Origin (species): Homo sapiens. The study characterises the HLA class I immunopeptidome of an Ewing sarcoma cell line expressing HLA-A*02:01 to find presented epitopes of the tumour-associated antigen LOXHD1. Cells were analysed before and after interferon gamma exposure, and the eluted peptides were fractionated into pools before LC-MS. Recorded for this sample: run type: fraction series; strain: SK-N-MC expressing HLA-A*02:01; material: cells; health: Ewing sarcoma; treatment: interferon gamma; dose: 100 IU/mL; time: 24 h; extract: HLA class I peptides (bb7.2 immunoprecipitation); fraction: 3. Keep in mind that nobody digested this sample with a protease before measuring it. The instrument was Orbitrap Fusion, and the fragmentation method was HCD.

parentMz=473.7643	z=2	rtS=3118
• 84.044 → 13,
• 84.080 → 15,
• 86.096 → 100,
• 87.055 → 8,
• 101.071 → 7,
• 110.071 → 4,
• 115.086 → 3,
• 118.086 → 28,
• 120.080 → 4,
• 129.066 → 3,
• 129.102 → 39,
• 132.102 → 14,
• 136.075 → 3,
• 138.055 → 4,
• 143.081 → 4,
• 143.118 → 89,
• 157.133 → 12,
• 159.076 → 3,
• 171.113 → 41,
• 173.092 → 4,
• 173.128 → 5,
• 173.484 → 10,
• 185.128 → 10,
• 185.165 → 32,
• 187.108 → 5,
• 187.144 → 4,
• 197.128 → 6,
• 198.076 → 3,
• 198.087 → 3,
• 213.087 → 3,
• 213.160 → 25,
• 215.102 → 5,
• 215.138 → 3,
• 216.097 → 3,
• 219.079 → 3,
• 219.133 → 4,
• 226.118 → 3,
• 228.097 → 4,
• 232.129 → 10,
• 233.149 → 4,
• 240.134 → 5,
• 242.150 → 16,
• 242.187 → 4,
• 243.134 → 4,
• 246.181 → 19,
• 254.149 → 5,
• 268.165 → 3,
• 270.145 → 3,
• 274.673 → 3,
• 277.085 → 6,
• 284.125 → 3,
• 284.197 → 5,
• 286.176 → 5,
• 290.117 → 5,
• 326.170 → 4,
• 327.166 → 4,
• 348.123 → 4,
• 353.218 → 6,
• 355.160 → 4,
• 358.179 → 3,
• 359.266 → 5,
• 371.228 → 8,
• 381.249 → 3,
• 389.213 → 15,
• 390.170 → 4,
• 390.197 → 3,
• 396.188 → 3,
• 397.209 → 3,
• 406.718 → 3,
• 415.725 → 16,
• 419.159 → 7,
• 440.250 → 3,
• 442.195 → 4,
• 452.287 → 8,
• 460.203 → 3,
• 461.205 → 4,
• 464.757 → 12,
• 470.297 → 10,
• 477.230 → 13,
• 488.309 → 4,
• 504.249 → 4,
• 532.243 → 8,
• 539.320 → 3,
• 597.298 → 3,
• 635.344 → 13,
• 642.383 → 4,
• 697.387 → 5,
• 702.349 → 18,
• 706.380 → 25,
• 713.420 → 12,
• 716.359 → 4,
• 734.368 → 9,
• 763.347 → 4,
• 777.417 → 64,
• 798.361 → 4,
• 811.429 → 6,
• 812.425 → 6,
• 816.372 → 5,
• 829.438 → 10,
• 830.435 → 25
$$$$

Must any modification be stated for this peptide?
No, there is none to report.

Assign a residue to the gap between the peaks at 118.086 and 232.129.
The residue mass of asparagine (N) is 114.043, which matches the gap of 114.043.

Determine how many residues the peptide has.
Residue count: 10.

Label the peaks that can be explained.
y1 +V 118.09; y2 +N 232.13; y4 +GT 390.20; y5 +S 477.23; y8 +ASV 734.37; b2 +VL 213.16; b3 +A 284.20; b4 +S 371.23; b5 +V 470.30; b9 829.44; y2-NH3 215.10; y5-NH3 460.20; y8-H2O 716.36; b4-H2O 353.22; b5-H2O 452.29; b6-H2O 539.32; b8-H2O 697.39; b9-H2O 811.43; a2 185.17; precursor-H2O^2+ 464.76; imm L/I 86.10; imm N 87.06

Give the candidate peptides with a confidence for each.
  VLASVSGTNV (99%)
Probably mixed in: GLAAM[+15.9949]ELKV/2 at m/z 474.27, with b2 171.11; b3 242.15; y2 246.18; y3 359.27; y4 488.31; y5 635.34; b7 702.35; y6 706.38; y7 777.42